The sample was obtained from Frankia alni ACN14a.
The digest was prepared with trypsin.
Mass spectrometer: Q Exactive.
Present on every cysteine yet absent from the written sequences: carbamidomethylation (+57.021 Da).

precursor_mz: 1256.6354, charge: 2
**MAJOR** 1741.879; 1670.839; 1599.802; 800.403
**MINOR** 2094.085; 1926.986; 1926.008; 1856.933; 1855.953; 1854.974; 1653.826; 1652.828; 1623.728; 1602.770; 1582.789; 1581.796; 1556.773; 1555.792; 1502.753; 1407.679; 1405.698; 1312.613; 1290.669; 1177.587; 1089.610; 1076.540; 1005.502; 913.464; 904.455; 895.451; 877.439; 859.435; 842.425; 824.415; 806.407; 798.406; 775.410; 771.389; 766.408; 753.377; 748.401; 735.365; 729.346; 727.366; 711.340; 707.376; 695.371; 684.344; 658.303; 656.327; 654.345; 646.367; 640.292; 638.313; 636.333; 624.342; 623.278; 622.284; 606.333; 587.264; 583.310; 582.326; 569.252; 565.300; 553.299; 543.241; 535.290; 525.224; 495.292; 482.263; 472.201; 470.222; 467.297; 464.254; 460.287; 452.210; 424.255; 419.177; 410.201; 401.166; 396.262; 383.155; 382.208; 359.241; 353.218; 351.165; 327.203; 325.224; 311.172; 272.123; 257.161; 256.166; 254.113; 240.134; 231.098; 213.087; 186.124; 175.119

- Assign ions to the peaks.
  - 175.12: y1+
- 359.24: y3+
- 460.29: y4+
- 646.37: y5+
- 775.41: y6+
- 904.46: y7+
- 1005.50: y8+
- 1076.54: y9+
- 1177.59: y10+
- 1290.67: y11+
- 1405.70: y12+
- 1502.75: y13+
- 1599.80: y14+
- 800.40: y14++
- 1670.84: y15+
- 1741.88: y16+
- 1854.97: y17+
- 1926.01: y18+
- 2094.09: y20+
- 419.18: b4+
- 587.26: b6+
- 658.30: b7+
- 771.39: b8+
- 842.43: b9+
- 913.46: b10+
- 1581.80: y14-H2O+
- 1582.79: y14-NH3+
- 1652.83: y15-H2O+
- 1653.83: y15-NH3+
- 272.12: b3-H2O+
- 401.17: b4-H2O+
- 569.25: b6-H2O+
- 640.29: b7-H2O+
- 753.38: b8-H2O+
- 824.42: b9-H2O+
- 895.45: b10-H2O+
- 213.09: internal PD
- 231.10: internal TE
- 240.13: internal PAA
- 256.17: internal AAL
- 327.20: internal AALA
- 353.22: internal PAAL
- 424.26: internal PAALA
- 495.29: internal PAALAA

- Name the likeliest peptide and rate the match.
  STTEPAALAAPPDITATEEWTALR [99%]

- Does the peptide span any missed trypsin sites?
  None were missed.